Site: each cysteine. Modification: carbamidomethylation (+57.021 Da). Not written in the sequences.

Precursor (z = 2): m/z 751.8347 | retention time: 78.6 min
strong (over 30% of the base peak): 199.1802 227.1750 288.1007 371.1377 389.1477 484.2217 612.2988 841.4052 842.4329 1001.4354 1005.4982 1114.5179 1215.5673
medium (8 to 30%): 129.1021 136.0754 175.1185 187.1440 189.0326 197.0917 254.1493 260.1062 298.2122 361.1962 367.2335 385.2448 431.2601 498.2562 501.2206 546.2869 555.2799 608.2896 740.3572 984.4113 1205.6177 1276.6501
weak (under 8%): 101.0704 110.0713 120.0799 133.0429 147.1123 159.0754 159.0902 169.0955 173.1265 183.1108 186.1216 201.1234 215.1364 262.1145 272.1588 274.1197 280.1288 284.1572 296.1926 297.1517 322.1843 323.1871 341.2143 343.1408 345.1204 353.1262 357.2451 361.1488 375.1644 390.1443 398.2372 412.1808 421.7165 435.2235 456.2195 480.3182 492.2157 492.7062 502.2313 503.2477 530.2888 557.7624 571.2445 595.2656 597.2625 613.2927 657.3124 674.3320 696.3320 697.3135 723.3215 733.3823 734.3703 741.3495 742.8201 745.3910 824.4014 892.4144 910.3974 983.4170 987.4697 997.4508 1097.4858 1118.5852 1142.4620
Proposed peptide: (+27.99)-CVTLCTQGGHWR (probable)
Modified residues: formylation on the N-terminus
Elemental formula: C62H95N21O19S2
Monoisotopic mass: 1501.6555 Da
Mass error: -0.4 ppm
Matched intensity: 55%
Bond coverage: 11 of 11
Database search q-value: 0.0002
Source protein: Bone marrow proteoglycan (Prg2, Q61878)
Species: Mus musculus
Identified fragments:
| m/z | ion |
|---|---|
| 101.07 | imm Q |
| 110.07 | imm H |
| 133.04 | imm C(cam) |
| 159.09 | imm W |
| 173.13 | internal VT-CO |
| 175.12 | y1 |
| 183.11 | internal VT-H2O |
| 187.14 | internal TL-CO |
| 189.03 | b1 |
| 201.12 | internal VT |
| 215.14 | internal TL |
| 260.11 | a2 |
| 274.12 | internal LC |
| 288.10 | b2 |
| 361.20 | y2 |
| 371.14 | b3-H2O |
| 389.15 | b3 |
| 390.14 | internal CTQ |
| 484.22 | b4-H2O |
| 492.22 | y8-H2O 2+ |
| 492.71 | y8-NH3 2+ |
| 498.26 | y3 |
| 501.22 | y8 2+ |
| 502.23 | b4 |
| 555.28 | y4 |
| 557.76 | y9 2+ |
| 608.29 | y10 2+ |
| 612.30 | y5 |
| 740.36 | y6 |
| 841.41 | y7 |
| 983.42 | y8-H2O |
| 984.41 | y8-NH3 |
| 1001.44 | y8 |
| 1097.49 | y9-NH3 |
| 1114.52 | y9 |
| 1142.46 | b10 |
| 1215.57 | y10 |

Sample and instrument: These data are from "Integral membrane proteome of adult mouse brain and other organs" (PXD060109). The origin of the sample is Mus musculus. The sample: genotype: wild type; material: spleen; extract: integral membrane fraction (carbonate-extracted); time: adult. Digestion enzyme: trypsin.